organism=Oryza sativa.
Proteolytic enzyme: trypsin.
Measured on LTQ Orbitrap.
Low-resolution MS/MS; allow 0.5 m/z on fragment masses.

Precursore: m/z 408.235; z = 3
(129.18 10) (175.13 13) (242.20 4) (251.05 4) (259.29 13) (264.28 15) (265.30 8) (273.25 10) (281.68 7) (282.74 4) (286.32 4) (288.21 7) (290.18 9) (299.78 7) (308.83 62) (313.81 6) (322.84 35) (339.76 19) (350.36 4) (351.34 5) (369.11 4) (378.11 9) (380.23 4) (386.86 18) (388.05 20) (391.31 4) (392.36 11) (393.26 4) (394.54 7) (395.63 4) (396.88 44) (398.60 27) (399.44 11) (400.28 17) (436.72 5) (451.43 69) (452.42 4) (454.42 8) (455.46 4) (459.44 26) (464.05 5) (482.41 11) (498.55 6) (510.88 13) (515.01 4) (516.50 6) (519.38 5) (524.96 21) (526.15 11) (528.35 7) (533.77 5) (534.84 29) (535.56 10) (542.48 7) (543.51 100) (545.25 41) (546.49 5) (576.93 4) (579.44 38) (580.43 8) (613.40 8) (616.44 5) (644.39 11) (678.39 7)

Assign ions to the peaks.
175.13,y1 +R
288.21,y2 +I
451.43,y3 +Y
579.44,y4 +K
678.39,y5 +V
339.76,y5 2+
515.01,y8 2+ +RGH
543.51,y9 2+ +G
351.34,b3 +HGR
545.25,b5 +GH
273.25,b5 2+
644.39,b6 +V
322.84,b6 2+
386.86,b7 2+ +K
524.96,b9 2+ +YI
264.28,b5-H2O 2+
459.44,b8-H2O 2+
452.42,y3 isotope
580.43,y4 isotope

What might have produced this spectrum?
HGRGHVKYIR
Confidence in the match: 99%
Close rivals: none found

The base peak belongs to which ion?
Ion: y9 2+. m/z: 543.51. Corresponds to the last 9 residues (GRGHVKYIR), charge 2+.

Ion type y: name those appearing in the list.
y1, y2, y3, y4, y5, y8 and y9.

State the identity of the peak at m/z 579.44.
For m/z 579.44, the assignment is y4: the last 4 residues (KYIR), charge 1+.